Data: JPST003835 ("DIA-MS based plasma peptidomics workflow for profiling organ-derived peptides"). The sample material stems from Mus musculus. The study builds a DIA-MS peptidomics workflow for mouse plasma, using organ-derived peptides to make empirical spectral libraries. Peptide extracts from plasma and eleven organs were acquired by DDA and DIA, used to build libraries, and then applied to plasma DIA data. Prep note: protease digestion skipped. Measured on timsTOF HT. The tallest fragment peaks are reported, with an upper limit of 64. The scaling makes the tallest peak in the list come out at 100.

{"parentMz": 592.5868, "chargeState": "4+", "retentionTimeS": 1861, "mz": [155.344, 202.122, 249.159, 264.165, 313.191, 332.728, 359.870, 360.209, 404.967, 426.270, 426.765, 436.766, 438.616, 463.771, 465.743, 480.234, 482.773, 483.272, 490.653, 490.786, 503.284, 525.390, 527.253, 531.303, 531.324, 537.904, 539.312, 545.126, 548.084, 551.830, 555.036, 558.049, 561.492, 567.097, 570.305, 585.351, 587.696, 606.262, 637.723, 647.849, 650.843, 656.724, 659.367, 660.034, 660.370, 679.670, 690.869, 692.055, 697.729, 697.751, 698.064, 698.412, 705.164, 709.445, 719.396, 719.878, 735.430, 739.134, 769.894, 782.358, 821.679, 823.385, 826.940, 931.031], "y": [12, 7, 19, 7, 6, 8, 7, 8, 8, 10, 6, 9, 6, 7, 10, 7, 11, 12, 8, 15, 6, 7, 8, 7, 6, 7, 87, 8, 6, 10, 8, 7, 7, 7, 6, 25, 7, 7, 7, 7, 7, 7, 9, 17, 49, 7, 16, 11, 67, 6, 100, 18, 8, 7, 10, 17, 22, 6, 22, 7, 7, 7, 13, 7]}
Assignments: 709.445 -> y6+, 426.270 -> y8++ +AA, 490.786 -> y9++ +E, 539.312 -> y10++ +P, 359.870 -> y10+++, 690.869 -> y13++ +SSE, 769.894 -> y15++ +TG, 660.034 -> y19+++, 697.729 -> y20+++ +L, 735.430 -> y21+++ +L, 585.351 -> b5-H2O+, 249.159 -> a2+, 698.064 -> y20+++ iso1
Interpretation: YLLGRILTGSSEPEAAPAPRRL
Certainty: strong
Runners-up: none
Modified residues: none | Elemental formula: C105H175N31O31 | Precursor error: +4.7 ppm | Explained intensity: 48% | Cleavages seen: 9 of 21 | From protein: ProSAAS (Pcsk1n, Q9QXV0) | Protein positions: 195-216 | Precursor neutral mass: 2366.318 Da | Stretches of unproven order: G4-L7, T8-G9, S10-E12, P17-L22